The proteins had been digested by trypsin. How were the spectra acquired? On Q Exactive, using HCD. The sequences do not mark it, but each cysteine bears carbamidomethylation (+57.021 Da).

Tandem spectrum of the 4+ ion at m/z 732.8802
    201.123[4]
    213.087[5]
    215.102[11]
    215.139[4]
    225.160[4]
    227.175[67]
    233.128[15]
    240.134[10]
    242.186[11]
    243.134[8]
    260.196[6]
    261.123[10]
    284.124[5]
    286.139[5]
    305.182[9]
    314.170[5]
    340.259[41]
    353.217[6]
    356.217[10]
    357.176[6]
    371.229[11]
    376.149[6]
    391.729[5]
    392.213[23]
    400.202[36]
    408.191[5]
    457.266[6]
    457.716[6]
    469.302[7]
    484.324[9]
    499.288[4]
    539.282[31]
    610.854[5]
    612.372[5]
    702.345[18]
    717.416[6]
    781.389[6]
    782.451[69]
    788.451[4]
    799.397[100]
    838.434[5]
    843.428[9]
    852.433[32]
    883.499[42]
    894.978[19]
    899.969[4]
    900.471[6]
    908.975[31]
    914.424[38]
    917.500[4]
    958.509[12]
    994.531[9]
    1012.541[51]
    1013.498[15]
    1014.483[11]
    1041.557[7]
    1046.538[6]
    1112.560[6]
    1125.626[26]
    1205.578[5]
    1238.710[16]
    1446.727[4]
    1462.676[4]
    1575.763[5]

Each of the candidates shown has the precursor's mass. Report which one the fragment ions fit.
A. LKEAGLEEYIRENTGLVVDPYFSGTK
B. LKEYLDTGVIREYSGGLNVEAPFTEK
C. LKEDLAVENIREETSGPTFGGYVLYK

A, i.e. LKEAGLEEYIRENTGLVVDPYFSGTK. b and y ions matched to peaks: 17 for A, 2 for B and 4 for C.

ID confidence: firm
Fragment assignments: int DP 213.087, int VD 215.102, int LE-CO 215.139, b2-NH3 225.160, int PY-CO 233.128, b2 242.186, int LE 243.134, int PY 261.123, y3 305.182, int VVD 314.170, b3-H2O 353.217, b3 371.229, int DPY 376.149, y4 392.213, y7++ 400.202, int PYF 408.191, y8++ 457.716, b5 499.288, y5 539.282, b6 612.372, y6 702.345, y7-H2O 781.389, y7 799.397, b15-H2O++ 843.428, b15++ 852.433, b16-H2O++ 899.969, b16-H2O++ isotope 900.471, b16++ 908.975, y8 914.424, b17++ 958.509, y9 1013.498, y10 1112.560
Probable co-eluting peptide: LILLETPSNPLVR, charge 2, m/z 732.94; its peaks: b2 227.175, b3 340.259, y4 484.324, y7 782.451, y8 883.499, y9 1012.541, y10 1125.626, y11 1238.710